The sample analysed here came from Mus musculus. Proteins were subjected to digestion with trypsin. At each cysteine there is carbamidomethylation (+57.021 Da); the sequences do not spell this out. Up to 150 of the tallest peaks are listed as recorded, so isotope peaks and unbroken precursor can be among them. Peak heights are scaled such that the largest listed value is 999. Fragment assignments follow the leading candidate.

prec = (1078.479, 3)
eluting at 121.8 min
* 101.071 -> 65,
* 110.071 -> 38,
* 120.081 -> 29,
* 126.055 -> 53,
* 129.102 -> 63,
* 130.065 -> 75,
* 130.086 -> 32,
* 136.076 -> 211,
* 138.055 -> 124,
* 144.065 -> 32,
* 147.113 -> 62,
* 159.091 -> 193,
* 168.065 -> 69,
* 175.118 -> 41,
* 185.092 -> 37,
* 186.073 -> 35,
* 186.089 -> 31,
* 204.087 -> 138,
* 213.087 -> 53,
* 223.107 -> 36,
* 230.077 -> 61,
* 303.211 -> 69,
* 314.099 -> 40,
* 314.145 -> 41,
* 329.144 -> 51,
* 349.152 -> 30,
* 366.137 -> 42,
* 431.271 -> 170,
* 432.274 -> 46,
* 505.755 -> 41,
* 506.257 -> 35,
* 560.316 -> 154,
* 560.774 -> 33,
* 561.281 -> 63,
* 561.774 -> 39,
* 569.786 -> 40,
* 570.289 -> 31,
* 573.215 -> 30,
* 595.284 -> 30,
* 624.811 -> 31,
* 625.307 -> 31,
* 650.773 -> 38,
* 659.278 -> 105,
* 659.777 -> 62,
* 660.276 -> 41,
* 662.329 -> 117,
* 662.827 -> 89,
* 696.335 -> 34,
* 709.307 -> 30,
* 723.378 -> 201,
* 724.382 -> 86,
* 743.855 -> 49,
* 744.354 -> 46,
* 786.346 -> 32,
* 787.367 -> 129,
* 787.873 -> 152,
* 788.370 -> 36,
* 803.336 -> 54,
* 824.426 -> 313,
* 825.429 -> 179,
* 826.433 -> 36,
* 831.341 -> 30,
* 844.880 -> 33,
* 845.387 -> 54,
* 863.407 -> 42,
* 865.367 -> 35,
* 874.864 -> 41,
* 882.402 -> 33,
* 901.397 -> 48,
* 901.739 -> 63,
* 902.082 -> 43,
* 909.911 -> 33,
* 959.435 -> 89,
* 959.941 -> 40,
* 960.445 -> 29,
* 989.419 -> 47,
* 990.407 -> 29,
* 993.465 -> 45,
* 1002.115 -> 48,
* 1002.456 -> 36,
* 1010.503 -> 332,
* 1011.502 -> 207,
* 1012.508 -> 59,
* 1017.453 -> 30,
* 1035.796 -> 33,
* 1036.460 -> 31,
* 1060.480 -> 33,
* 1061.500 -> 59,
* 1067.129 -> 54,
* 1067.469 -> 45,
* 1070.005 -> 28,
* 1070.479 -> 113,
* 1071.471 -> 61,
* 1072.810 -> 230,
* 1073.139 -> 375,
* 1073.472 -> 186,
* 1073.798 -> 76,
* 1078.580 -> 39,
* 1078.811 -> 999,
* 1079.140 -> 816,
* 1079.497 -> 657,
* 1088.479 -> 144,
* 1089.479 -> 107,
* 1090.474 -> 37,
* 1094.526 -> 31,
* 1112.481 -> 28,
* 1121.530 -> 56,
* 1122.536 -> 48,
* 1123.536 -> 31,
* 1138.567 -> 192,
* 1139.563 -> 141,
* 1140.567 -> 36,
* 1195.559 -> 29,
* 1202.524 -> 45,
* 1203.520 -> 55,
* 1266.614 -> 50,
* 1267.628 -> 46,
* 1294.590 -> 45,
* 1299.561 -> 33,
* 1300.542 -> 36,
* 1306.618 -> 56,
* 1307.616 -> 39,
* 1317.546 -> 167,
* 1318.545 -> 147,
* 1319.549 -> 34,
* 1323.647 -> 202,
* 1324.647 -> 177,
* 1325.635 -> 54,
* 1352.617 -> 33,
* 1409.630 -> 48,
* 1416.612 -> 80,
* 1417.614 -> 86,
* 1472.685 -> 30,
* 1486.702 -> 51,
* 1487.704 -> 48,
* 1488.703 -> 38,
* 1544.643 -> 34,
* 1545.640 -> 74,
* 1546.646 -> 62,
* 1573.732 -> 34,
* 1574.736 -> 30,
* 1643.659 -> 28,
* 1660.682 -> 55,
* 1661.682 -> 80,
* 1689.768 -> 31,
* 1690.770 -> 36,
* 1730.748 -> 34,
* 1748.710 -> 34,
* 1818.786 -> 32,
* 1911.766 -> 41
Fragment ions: prec-NH3+++ iso1 at 1073.139, y7 at 1010.503, y6 at 824.426, prec-NH3+++ at 1072.810, Y immonium at 136.076, y7 iso1 at 1011.502, y10 at 1323.647, y5 at 723.378, W immonium at 159.091, y8 at 1138.567, prec-NH3+++ iso2 at 1073.472, y6 iso1 at 825.429, y10 iso1 at 1324.647, y3 at 431.271, b10 at 1317.546, y4 at 560.316, y12++ iso1 at 787.873, b10 iso1 at 1318.545, b8 at 1088.479, y8 iso1 at 1139.563, y12++ at 787.367, y10++ at 662.329, b8-H2O at 1070.479, b8 iso1 at 1089.479, b10++ at 659.278, y10++ iso1 at 662.827, y5 iso1 at 724.382, b11 iso1 at 1417.614, b11 at 1416.612, b13 iso1 at 1661.682, prec-NH3+++ iso3 at 1073.798, b12 at 1545.640, y2 at 303.211, Q immonium at 101.071, y1-H2O at 129.102, y1 at 147.113, b10++ iso1 at 659.777, b12 iso1 at 1546.646, int ND at 230.077, y7 iso2 at 1012.508, y8-NH3 at 1121.530, y10-NH3 at 1306.618, b13 at 1660.682, b9 iso1 at 1203.520, b6 at 803.336, y13++ iso1 at 845.387, b2-H2O at 213.087, y11 at 1486.702, int VND at 329.144, y9 at 1266.614, y11++ at 743.855, y8-NH3 iso1 at 1122.536, y11 iso1 at 1487.704, b7 at 989.419, y11++ iso1 at 744.354, y9 iso1 at 1267.628, y3 iso1 at 432.274, b9 at 1202.524, y7-NH3 at 993.465, y7++ at 505.755, int GQQ at 314.145, b10++ iso2 at 660.276, y8++ at 569.786, y10-NH3 iso1 at 1307.616, y11 iso2 at 1488.703, b10-NH3++ at 650.773, b8 iso2 at 1090.474, y12++ iso2 at 788.370, y8 iso2 at 1140.567, y6 iso2 at 826.433, b14-H2O++ at 865.367, y7++ iso1 at 506.257, y12 at 1573.732, b10 iso2 at 1319.549, a8 at 1060.480, y13++ at 844.880, y8-H2O++ at 560.774, y1-NH3 at 130.086, y8-NH3 iso2 at 1123.536, y9-NH3++ at 625.307, y9-H2O++ at 624.811, y8++ iso1 at 570.289, y12 iso1 at 1574.736, int YGQ at 349.152, b13-NH3 at 1643.659
Likeliest peptide: ETWDDRWVNDVEDSYGQQWTYEQRK 99%
Formula: C142H197N39O49 | Monoisotopic mass: 3232.4122 Da | Matched intensity: 60% | Backbone bonds with an ion: 19 of 24 | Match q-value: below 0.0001 | Protein match: Sodium/potassium-transporting ATPase subunit alpha-1 (Atp1a1, Q8VDN2) | Residues: 888-912 | Precursor neutral mass: 3232.415 Da | Order not shown by the fragments: E1-R6